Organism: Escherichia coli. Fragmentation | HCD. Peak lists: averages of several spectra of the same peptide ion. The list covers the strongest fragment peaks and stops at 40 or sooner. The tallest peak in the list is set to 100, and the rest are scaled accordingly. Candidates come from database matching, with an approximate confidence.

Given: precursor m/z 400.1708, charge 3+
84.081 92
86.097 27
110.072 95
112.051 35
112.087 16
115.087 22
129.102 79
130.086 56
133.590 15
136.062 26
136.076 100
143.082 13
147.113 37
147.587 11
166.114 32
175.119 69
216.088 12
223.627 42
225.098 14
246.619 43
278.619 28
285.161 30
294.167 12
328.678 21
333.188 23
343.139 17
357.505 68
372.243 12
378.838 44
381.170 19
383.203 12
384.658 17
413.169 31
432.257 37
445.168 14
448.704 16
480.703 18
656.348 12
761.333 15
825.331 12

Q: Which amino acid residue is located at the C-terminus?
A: K, lysine.

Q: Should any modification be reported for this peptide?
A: Yes. On the peptide: oxidation on M3 and oxidation on M6.

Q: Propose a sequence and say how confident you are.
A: HRM(+15.99)DEM(+15.99)GYK [0.99]

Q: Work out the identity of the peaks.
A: {"immonium Y": 136.076, "immonium H": 110.072, "immonium K-NH3": 84.081, "y1-H2O": 129.102, "y1-NH3": 130.086, "precursor-CH4SO³⁺": 378.838, "y1": 147.113, "b4²⁺": 278.619, "b5²⁺": 343.139, "immonium R-NH3": 112.087, "b7²⁺": 445.168, "b7-CH4SO": 825.331, "b2": 294.167, "b2²⁺": 147.587}

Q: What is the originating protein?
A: 2-isopropylmalate synthase (leuA, P09151), residues 339 to 347.